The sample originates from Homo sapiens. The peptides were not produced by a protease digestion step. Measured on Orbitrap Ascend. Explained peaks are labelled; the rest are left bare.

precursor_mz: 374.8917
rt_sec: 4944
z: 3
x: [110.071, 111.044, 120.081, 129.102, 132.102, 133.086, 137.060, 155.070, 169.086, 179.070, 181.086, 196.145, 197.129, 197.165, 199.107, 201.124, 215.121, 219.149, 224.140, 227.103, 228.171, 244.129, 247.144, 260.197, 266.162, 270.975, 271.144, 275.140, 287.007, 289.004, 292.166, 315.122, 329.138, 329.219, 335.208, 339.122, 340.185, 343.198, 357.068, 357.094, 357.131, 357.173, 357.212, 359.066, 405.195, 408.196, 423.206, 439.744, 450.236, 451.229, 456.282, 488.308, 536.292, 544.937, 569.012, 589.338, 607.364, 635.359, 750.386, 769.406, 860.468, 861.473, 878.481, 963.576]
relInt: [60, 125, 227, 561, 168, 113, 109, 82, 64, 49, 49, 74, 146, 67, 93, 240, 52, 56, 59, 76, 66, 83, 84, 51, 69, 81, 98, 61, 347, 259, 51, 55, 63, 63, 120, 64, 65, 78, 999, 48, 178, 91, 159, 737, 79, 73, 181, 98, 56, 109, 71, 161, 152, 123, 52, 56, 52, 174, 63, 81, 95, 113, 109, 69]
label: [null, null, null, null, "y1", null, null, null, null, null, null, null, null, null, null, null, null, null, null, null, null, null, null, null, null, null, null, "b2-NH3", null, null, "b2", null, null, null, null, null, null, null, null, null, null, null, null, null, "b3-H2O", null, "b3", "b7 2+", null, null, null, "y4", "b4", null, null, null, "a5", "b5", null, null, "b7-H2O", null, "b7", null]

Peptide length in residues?
9 residues.

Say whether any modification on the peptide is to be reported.
No modifications to list.

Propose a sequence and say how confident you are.
KYMLVKDIL (prob. 0.99)

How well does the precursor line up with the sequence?
Compared with the calculated m/z (374.8912), the error amounts to +1.3 ppm.